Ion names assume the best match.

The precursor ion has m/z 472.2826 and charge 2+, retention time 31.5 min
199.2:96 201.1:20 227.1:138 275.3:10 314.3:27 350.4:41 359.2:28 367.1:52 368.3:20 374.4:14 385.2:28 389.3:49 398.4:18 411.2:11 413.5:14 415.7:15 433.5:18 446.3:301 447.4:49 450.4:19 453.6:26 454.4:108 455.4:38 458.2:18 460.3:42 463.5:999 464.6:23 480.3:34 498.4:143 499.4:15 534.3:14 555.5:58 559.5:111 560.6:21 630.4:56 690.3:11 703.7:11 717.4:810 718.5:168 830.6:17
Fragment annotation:
463.5 parent-H2O++
717.4 y7
446.3 y4
718.5 y7 M+1
498.4 b5
227.1 b2
559.5 y5
199.2 a2
555.5 b6
630.4 y6
389.3 y3
447.4 y4 M+1
350.4 y7-H2O++
480.3 b5-H2O
359.2 y7++
385.2 b4
314.3 b3
560.6 y5 M+1
499.4 b5 M+1
First choice: ILSALGNQK
Certainty: firm, 99%
Close rivals: nothing close
Modified residues: none
Elemental formula: C41H74N12O13
Calculated mass: 942.5498 Da
Precursor mass error: +0.9 ppm
Matched intensity: 86%
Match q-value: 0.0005
Taxon: Butyrivibrio fibrisolvens
Measured neutral mass: 942.551 Da

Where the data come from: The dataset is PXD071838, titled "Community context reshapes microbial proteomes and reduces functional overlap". The sample was digested using trypsin. Fragmented using CID. MS2 resolution: low (0.5 m/z tolerance).